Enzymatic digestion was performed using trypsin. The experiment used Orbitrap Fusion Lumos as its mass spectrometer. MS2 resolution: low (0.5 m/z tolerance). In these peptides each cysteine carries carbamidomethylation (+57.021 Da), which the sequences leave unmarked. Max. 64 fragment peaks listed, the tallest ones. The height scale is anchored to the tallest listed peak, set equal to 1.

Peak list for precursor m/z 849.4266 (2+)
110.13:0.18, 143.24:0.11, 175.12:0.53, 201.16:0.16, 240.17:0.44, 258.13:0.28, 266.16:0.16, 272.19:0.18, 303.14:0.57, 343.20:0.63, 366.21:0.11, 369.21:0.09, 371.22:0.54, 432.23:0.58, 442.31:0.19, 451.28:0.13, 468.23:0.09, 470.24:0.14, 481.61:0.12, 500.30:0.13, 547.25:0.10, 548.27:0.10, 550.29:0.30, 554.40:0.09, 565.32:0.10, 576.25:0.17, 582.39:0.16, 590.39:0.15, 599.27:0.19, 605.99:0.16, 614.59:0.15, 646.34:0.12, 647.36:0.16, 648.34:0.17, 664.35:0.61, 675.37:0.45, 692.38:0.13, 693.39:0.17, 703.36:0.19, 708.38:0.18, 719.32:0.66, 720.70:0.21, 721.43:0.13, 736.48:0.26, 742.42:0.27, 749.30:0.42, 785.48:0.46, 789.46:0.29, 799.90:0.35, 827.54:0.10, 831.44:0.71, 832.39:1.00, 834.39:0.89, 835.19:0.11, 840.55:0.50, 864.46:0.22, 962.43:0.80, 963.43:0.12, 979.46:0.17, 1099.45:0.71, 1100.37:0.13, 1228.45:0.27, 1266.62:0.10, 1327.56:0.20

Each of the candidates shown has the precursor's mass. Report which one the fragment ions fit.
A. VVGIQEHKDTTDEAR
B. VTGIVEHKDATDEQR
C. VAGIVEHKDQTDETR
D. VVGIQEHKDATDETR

Choose B, VTGIVEHKDATDEQR.

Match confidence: almost certain
Fragment annotation:
* 175.12 = y_1
* 303.14 = y_2
* 432.23 = y_3
* 547.25 = y_4
* 648.34 = y_5
* 719.32 = y_6
* 834.39 = y_7
* 962.43 = y_8
* 1099.45 = y_9
* 550.29 = y_9++
* 1228.45 = y_10
* 1327.56 = y_11
* 664.35 = y_11++
* 749.30 = y_13++
* 799.90 = y_14++
* 201.16 = b_2
* 258.13 = b_3
* 371.22 = b_4
* 470.24 = b_5
* 599.27 = b_6
* 736.48 = b_7
* 864.46 = b_8
* 979.46 = b_9
* 576.25 = b_11++
* 1266.62 = b_12
* 240.17 = b_3-H2O
* 343.20 = a_4
* 442.31 = a_5
* 708.38 = a_7
* 840.55 = precursor-H2O++
* 110.13 = H immonium
* 835.19 = y_7 M+1
* 963.43 = y_8 M+1
* 1100.37 = y_9 M+1